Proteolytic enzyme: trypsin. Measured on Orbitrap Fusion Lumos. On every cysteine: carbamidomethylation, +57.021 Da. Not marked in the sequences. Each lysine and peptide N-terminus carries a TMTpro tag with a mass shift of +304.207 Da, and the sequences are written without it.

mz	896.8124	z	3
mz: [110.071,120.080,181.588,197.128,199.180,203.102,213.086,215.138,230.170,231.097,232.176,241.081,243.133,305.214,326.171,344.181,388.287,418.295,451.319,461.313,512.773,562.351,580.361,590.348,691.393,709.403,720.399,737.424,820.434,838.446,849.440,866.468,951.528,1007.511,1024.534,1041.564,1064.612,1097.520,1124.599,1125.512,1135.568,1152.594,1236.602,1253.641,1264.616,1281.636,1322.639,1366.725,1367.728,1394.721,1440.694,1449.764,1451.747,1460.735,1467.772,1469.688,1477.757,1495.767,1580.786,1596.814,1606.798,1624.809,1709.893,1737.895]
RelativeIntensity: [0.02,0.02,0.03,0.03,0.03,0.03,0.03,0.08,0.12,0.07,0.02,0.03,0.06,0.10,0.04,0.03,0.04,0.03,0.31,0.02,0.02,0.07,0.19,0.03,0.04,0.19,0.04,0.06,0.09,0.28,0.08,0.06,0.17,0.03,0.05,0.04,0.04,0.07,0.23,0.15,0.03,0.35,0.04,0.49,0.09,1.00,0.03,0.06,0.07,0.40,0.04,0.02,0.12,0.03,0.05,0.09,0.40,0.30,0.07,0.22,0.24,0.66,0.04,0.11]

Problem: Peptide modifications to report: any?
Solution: Modifications to report: none.

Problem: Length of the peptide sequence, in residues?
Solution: The peptide has 17 residues.

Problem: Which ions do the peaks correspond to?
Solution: y1 +K 451.32, y2 +E 580.36, y3 +E 709.40, y4 +E 838.45, y5 +L 951.53, y6 +L 1064.61, b1 +R 461.31, b3 +FE 737.42, b4 +E 866.47, b6 +TG 1024.53, b6++ 512.77, b7 +Q 1152.59, b8 +E 1281.64, b9 +L 1394.72, b10 +T 1495.77, b11 +E 1624.81, b12 +L 1737.90, y2-H2O 562.35, y3-H2O 691.39, y4-H2O 820.43, b3-NH3 720.40, b4-NH3 849.44, b6-NH3 1007.51, b7-NH3 1135.57, b8-NH3 1264.62, b10-H2O 1477.76, b11-H2O 1606.80, a7 1124.60, a8 1253.64, a9 1366.73, a10 1467.77, a11 1596.81, a12 1709.89, LT-H2O internal 197.13, ET-CO internal 203.10, ET-H2O internal 213.09, LT internal 215.14, ET internal 231.10, EL internal 243.13, ELT-H2O internal 326.17, ELT internal 344.18, immonium F 120.08, whole tag 305.21, a9 M+1 1367.73

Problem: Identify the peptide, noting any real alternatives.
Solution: RFEETGQELTELLEEEK [99%]

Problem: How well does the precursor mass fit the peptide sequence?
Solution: Theoretical m/z 896.8123; mass error +0.1 ppm.

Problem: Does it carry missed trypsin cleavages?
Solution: 1 skipped, after R1.

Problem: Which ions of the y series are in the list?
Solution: y1, y2, y3, y4, y5 and y6.

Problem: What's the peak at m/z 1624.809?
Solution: The ion at m/z 1624.809 is b11, corresponding to the first 11 residues (RFEETGQELTE), charge 1+.